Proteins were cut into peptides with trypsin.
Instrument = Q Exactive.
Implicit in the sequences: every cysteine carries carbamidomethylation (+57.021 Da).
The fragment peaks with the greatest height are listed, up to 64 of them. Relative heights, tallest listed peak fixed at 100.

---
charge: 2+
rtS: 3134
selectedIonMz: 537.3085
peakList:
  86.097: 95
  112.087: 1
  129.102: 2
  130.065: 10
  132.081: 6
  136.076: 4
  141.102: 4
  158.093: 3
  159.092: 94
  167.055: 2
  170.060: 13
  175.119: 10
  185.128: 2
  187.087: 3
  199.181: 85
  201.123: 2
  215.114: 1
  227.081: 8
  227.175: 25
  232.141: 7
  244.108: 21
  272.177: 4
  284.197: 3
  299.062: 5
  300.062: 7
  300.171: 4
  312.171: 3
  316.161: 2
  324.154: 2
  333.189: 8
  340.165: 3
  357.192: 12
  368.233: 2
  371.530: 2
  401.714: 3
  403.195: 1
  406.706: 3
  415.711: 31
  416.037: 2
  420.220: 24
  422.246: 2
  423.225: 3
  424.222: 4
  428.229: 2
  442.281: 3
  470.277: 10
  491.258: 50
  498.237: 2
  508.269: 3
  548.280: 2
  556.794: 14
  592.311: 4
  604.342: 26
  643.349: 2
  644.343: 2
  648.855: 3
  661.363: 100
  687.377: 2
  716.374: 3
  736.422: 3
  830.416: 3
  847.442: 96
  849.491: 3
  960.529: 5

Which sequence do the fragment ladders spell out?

The precursor has m/z 537.3085 and charge 2+, which gives a neutral mass of 1072.602 Da.

With water plus a proton (19.018) as the starting point, the y ladder from the C-terminus reads:
y1 175.119: +156.101 = R
y2 232.141: +57.022 = G
y3 333.189: +101.048 = T
y4 420.220: +87.031 = S
y5 491.258: +71.038 = A
y6 604.342: +113.084 = L/I
y7 661.363: +57.021 = G
y8 847.442: +186.079 = W
y9 960.529: +113.087 = L/I
Last y -> MH+ (whole peptide): 113.08 = L/I

b ladder, starting at 1.007 for a proton, read from the N-terminus:
b2 227.175: +226.168 = possibly L/I + L/I
b4 470.277: +243.102 = a gap, perhaps D + K, or D + Q, or E + N, or G + W

LLWGLASTGR, calculated mass 1072.603 Da, is the peptide that was matched. The ladders do not distinguish L from I.

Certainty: 99%
Identified fragments: y7 661.363; y8 847.442; imm(L/I) 86.097; imm(W) 159.092; a2 199.181; y5 491.258; y8-17^2+ 415.711; y6 604.342; b2 227.175; y4 420.220; int(WG) 244.108; int(LWG) 357.192; y1 175.119; b4 470.277; y3 333.189; y2 232.141; y9 960.529; int(LW-28) 272.177; int(LW) 300.171; y8^2+ 424.222; y1-17 158.093; y8-17 830.416; a4 442.281; int(WGLA) 428.229; y7-17 644.343; y3-17 316.161; y7-18 643.349; int(LA) 185.128; y2-17 215.114; imm(R-17) 112.087; y4-17 403.195